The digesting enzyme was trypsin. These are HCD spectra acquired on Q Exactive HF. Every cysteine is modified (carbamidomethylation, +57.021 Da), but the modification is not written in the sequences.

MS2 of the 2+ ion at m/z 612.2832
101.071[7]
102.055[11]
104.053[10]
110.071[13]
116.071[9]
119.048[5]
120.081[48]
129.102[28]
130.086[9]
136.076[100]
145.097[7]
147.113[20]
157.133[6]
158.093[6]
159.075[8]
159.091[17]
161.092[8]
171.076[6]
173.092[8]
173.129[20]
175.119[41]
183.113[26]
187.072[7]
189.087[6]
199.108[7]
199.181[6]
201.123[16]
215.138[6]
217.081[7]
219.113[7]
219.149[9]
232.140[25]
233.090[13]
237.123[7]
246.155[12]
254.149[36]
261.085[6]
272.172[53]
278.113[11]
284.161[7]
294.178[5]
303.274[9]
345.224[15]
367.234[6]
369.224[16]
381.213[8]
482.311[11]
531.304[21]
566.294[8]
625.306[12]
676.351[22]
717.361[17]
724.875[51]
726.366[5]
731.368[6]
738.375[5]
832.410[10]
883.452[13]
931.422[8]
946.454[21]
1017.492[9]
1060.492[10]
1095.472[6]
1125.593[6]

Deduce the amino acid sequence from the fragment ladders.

The precursor ion (m/z 612.2832, charge 2+) has a neutral mass of 1222.552 Da.

y ladder, starting at 19.018 for water plus a proton, read from the C-terminus:
y1 175.119: +156.101 = R
y2 232.140: +57.021 = G
y3 345.224: +113.084 = L/I
y4 531.304: +186.080 = W
y6 832.410: +301.106 = possibly D + W (order not shown)
y7 946.454: +114.044 = N
y8 1060.492: +114.038 = N
Difference between MH+ and the last y ion: 163.07 = Y

From these steps alone: YNN[301.106 Da]WLGR. I and L are not distinguished.

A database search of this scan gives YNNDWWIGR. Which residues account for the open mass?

DW weighs 301.106, for the gap of 301.106.
Whole peptide: calculated 1222.552 Da, measured 1222.552.

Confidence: 99%
Peaks accounted for:
y1 175.119
y2 232.140
y3 345.224
y4 531.304
y6 832.410
y7 946.454
y8 1060.492
b2 278.113
y1-NH3 158.093
b2-NH3 261.085
Imm-Y 136.076
Imm-W 159.091